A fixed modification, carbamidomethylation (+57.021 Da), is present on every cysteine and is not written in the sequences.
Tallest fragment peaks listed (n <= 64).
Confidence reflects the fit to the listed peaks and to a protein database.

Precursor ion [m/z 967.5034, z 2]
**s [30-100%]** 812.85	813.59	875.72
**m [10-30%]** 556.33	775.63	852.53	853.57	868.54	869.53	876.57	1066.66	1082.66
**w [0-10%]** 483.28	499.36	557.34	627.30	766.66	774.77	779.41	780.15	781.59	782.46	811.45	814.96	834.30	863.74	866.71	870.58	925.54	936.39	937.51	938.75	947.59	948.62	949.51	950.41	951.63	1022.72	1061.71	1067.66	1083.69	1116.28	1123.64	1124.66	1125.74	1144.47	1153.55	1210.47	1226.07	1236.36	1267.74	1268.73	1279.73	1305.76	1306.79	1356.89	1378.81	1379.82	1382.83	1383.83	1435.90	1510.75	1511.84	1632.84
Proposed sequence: ALPAAGADGGAITGPSAGPVAGR
ID confidence: very strong, 99%
Molecular formula: C82H136N26O28; Precursor mass error: -4.9 ppm; Intensity explained: 43%; Bonds covered: 11 of 22; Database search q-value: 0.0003; Protein's organism: Chlamydomonas reinhardtii; Neutral mass: 1932.992 Da; Order not fixed by the main ion series: A1-L2, P3-A5, G6-A7, I12-T13, P15-S16, P19-R23
Assigned peaks: y5 499.36; y6 556.33; y7 627.30; y9 811.45; y10 868.54; y12 1082.66; y15 1267.74; y16 1382.83; y18 1510.75; y21 2+ 875.72; b10 781.59; b11 852.53; b13 1066.66; b14 1123.64; b17 1378.81; b12-H2O 947.59; a16 1279.73; y6 13C 557.34; b11 13C 853.57; y10 13C 869.53; b12-H2O 13C 948.62; b13 13C 1067.66; y12 13C 1083.69; b14 13C 1124.66; y15 13C 1268.73; y18 13C 1511.84

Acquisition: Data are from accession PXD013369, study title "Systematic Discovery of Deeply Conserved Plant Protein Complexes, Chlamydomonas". The sample originates from Chlamydomonas reinhardtii. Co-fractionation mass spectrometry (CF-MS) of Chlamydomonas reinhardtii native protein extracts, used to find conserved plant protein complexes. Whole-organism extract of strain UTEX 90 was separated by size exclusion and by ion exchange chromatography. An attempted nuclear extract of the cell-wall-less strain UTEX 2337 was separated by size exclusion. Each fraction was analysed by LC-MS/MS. The digest was prepared with trypsin. Fragment m/z values are accurate only to about 0.5.